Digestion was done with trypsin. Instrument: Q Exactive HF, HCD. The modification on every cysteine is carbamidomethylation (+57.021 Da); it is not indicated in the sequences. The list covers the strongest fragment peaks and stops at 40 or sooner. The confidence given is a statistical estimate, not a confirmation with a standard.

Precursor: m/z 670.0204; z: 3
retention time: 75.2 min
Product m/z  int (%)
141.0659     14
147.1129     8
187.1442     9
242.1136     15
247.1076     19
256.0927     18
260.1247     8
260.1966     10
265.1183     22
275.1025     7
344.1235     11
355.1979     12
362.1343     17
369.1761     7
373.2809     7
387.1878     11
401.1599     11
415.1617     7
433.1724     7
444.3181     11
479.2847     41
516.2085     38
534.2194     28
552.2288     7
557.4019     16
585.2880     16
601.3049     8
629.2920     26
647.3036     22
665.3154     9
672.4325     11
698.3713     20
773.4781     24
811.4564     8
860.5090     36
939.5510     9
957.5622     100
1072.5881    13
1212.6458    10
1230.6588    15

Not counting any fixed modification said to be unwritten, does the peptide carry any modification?
None to report.

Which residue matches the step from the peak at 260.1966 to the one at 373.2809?
The step is 113.0843; leucine or isoleucine (L/I) has residue mass 113.0841 and matches it.

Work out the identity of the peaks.
957.5622  y9+
479.2847  y9++
860.5090  y8+
534.2194  b5-H2O+
773.4781  y7+
265.1183  a2+
647.3036  b6-H2O+
362.1343  b3-H2O+
557.4019  y5+
585.2880  int PSTDLA
242.1136  int SAT-H2O
1230.6588  y12+
1072.5881  y10+
672.4325  y6+
444.3181  y4+
387.1878  int IGTD
1212.6458  y12-H2O+
260.1966  y2+
665.3154  b6+
939.5510  y9-H2O+
187.1442  y3++
147.1129  y1+
260.1247  int SAT
373.2809  y3+
433.1724  b4-H2O+
275.1025  b2-H2O+
552.2288  b5+

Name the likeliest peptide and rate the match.
EYSATIIGTDPSTDLALIK [99%]